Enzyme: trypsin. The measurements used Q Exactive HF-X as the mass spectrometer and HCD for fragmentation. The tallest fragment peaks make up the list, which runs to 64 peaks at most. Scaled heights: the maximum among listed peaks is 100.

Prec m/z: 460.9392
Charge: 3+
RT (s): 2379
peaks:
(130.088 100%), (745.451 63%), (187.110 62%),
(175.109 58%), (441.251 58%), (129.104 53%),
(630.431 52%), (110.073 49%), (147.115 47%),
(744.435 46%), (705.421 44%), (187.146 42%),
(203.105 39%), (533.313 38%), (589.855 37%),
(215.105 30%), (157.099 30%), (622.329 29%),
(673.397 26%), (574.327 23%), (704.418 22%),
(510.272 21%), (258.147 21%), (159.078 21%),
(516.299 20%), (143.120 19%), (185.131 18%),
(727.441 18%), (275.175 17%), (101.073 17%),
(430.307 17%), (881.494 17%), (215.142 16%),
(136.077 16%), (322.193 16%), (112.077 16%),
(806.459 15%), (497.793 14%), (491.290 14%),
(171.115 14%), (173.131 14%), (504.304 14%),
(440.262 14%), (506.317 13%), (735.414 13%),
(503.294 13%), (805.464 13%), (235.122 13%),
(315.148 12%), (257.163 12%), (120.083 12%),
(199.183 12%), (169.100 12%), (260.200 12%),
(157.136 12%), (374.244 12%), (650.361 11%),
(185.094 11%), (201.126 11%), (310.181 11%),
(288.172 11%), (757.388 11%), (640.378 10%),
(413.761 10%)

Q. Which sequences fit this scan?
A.
* TTIALHAVAEVQK | 0.99

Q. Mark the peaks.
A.
| m/z | ion |
|---|---|
| 147.115 | y1+ |
| 275.175 | y2+ |
| 374.244 | y3+ |
| 503.294 | y4+ |
| 574.327 | y5+ |
| 673.397 | y6+ |
| 744.435 | y7+ |
| 881.494 | y8+ |
| 441.251 | y8++ |
| 497.793 | y9++ |
| 533.313 | y10++ |
| 589.855 | y11++ |
| 640.378 | y12++ |
| 203.105 | b2+ |
| 129.104 | y1-H2O+ |
| 130.088 | y1-NH3+ |
| 257.163 | y2-H2O+ |
| 258.147 | y2-NH3+ |
| 185.094 | b2-H2O+ |
| 175.109 | a2+ |
| 143.120 | int(AV-CO) |
| 157.136 | int(IA-CO) |
| 171.115 | int(AV) |
| 185.131 | int(IA) |
| 187.146 | int(TI-CO) |
| 215.142 | int(TI) |
| 322.193 | int(ALH) |
| 101.073 | immonium Q |
| 110.073 | immonium H |

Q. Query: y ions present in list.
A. y1, y2, y3, y4, y5, y6, y7, y8, y9, y10, y11 and y12.

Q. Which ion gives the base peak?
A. The ion y1-NH3+ accounts for m/z 130.088: the last residue (K), charge 1+ after loss of ammonia.

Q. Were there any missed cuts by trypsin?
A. No missed cleavages.

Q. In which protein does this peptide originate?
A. Protein RecA (recA, A0AB35FYW5, Leuconostoc gelidum), residues 86 to 98; the same sequence is also encoded elsewhere (other genes: 1).